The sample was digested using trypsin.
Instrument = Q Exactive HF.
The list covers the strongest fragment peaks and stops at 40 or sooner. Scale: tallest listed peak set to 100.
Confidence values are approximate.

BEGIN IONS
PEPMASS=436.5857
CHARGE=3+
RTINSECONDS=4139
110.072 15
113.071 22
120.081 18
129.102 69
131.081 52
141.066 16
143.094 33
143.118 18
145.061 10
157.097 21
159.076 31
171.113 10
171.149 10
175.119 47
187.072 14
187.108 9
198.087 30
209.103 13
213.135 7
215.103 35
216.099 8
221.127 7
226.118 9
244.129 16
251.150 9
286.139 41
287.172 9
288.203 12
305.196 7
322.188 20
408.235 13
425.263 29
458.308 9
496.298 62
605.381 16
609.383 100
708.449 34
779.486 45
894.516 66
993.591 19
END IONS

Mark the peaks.
110.072 [Imm-H] | 129.102 [internal GV-CO] | 131.081 [a2] | 141.066 [b2-H2O] | 143.118 [internal AV-CO] | 145.061 [internal SG] | 157.097 [internal GV] | 159.076 [b2] | 171.113 [internal AV] | 175.119 [y1] | 187.072 [internal DA] | 187.108 [internal VD-CO] | 198.087 [b3-H2O] | 209.103 [internal AH] | 213.135 [y3++] | 215.103 [internal VD] | 216.099 [b3] | 226.118 [internal SGV-H2O] | 244.129 [internal SGV] | 251.150 [internal HI] | 286.139 [internal VDA] | 288.203 [y2] | 305.196 [y5++] | 322.188 [internal LAH] | 408.235 [y3-NH3] | 425.263 [y3] | 496.298 [y4] | 609.383 [y5] | 708.449 [y6] | 779.486 [y7] | 894.516 [y8] | 993.591 [y9]

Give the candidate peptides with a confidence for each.
ASGVVDAVLAHIR
Assignment confidence: almost certain, 99%